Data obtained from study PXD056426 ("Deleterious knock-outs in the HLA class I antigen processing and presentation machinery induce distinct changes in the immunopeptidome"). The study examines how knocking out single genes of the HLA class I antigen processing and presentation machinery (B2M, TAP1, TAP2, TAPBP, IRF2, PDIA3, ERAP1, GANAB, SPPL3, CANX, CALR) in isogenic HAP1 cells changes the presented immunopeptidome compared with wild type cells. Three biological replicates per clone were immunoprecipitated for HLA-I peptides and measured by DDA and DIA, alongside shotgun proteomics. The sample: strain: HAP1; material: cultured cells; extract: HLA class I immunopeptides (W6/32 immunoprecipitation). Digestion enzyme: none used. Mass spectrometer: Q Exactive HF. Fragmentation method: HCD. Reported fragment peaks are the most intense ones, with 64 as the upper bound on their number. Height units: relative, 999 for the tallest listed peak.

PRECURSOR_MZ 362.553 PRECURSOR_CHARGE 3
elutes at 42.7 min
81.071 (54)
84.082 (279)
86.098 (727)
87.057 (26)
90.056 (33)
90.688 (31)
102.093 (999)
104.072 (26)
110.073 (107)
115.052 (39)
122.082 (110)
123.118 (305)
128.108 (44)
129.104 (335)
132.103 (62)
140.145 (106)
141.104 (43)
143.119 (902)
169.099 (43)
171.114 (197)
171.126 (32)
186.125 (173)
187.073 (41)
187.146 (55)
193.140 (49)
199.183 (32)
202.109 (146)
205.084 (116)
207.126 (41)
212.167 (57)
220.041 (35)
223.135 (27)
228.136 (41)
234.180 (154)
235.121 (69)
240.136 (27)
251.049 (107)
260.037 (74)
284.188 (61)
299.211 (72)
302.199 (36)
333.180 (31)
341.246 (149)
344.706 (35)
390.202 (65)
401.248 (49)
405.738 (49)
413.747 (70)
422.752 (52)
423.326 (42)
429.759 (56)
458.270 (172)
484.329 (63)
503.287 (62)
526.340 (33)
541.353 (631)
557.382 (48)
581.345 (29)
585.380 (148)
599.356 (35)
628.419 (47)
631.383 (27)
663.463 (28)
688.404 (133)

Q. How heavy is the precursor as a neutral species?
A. 1084.637 Da, obtained as 3 × (m/z − 1.00728).

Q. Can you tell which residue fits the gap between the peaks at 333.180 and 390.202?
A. Difference 57.022, in line with glycine (G) (residue mass 57.021).

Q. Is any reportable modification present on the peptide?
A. Nope.

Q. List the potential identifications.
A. AVGGLGKLGKDA
Match probability: 0.99
Lower-ranked matches: nothing close

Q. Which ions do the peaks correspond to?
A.
| m/z | ion |
|---|---|
| 143.119 | a2 |
| 86.098 | imm. L/I |
| 84.082 | imm. K-NH3 |
| 171.114 | b2 |
| 458.270 | y10²⁺ |
| 688.404 | y7 |
| 205.084 | y2 |
| 299.211 | int(LGK) |
| 390.202 | y4 |
| 503.287 | y5 |
| 429.759 | y9²⁺ |
| 401.248 | y8²⁺ |
| 187.073 | y2-H2O |
| 228.136 | b3 |
| 344.706 | y7²⁺ |
| 90.056 | y1 |
| 333.180 | y3 |
| 631.383 | y6 |

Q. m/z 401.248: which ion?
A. Identity of m/z 401.248: y8²⁺ - the last 8 residues (LGKLGKDA), charge 2+.